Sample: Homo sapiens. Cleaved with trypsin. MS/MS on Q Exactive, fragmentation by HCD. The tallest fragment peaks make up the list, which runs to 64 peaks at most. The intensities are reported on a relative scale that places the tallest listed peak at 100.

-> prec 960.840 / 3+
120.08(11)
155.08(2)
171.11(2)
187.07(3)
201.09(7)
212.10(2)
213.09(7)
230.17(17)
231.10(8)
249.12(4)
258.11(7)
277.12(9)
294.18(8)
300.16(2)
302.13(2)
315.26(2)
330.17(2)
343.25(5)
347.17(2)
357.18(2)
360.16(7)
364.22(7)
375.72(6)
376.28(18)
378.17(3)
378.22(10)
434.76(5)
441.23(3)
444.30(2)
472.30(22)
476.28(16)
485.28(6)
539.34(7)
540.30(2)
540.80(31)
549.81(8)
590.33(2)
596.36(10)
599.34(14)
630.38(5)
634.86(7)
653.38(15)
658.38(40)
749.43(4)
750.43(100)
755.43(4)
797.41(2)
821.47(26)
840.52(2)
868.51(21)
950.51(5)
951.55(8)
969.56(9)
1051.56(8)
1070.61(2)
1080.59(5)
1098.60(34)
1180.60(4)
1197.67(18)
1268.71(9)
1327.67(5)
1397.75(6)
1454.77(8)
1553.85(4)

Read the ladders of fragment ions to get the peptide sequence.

Given a precursor m/z of 960.840 and a charge of 3+, the neutral mass equals 2879.498 Da.

y ions in order from the C-terminus, measured from water plus a proton (19.018):
y1 376.28: +357.26 = K(+229.16)
y2 539.34: +163.06 = Y
y3 596.36: +57.02 = G
y4 653.38: +57.02 = G
y5 750.43: +97.05 = P
y6 821.47: +71.04 = A
y7 950.51: +129.04 = E
y8 1051.56: +101.05 = T
y9 1180.60: +129.04 = E
y10 1327.67: +147.07 = F
How far from the last y ion to MH+? 1552.84 = a stretch that the mass alone does not identify

b series, read from the N-terminus, beginning at a proton (1.007):
b1 343.25: +342.24 = L/I with the terminal +229.16
b2 472.30: +129.05 = E
b3 658.38: +186.08 = W
b4 755.43: +97.05 = P
b5 868.51: +113.08 = L/I
b6 969.56: +101.05 = T
b7 1098.60: +129.04 = E
b8 1197.67: +99.07 = V
b9 1268.71: +71.04 = A
b10 1397.75: +129.04 = E
b11 1454.77: +57.02 = G
b12 1553.85: +99.08 = V

Answer: the peptide is (+229.16)-LEWPLTEVAEGVFETEAPGGYK(+229.16), with calculated mass 2879.500 Da. Note that the steps do not separate L from I.

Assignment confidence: 0.99
Labelled peaks: 120.08 -> imm(F) | 155.08 -> int(PG) | 171.11 -> int(VA) | 187.07 -> int(EG) | 201.09 -> int(AE) | 212.10 -> int(PGG) | 213.09 -> int(TE-18) | 230.17 -> tag ion | 231.10 -> int(TE) | 249.12 -> int(FE-28) | 258.11 -> int(AEG) | 277.12 -> int(FE) | 300.16 -> int(EVA) | 302.13 -> int(TEA) | 315.26 -> a1 | 330.17 -> int(TEV) | 343.25 -> b1 | 357.18 -> int(VAEG) | 360.16 -> int(FET-18) | 375.72 -> y5^2+ | 376.28 -> y1 | 378.17 -> int(FET) | 441.23 -> int(PLTE) | 444.30 -> a2 | 472.30 -> b2 | 539.34 -> y2 | 540.30 -> int(PLTEV) | 596.36 -> y3 | 630.38 -> a3 | 653.38 -> y4 | 658.38 -> b3 | 750.43 -> y5 | 755.43 -> b4 | 821.47 -> y6 | 840.52 -> a5 | 868.51 -> b5 | 950.51 -> y7 | 951.55 -> b6-18 | 969.56 -> b6 | 1051.56 -> y8 | 1070.61 -> a7 | 1080.59 -> b7-18 | 1098.60 -> b7 | 1180.60 -> y9 | 1197.67 -> b8 | 1268.71 -> b9 | 1327.67 -> y10 | 1397.75 -> b10 | 1454.77 -> b11 | 1553.85 -> b12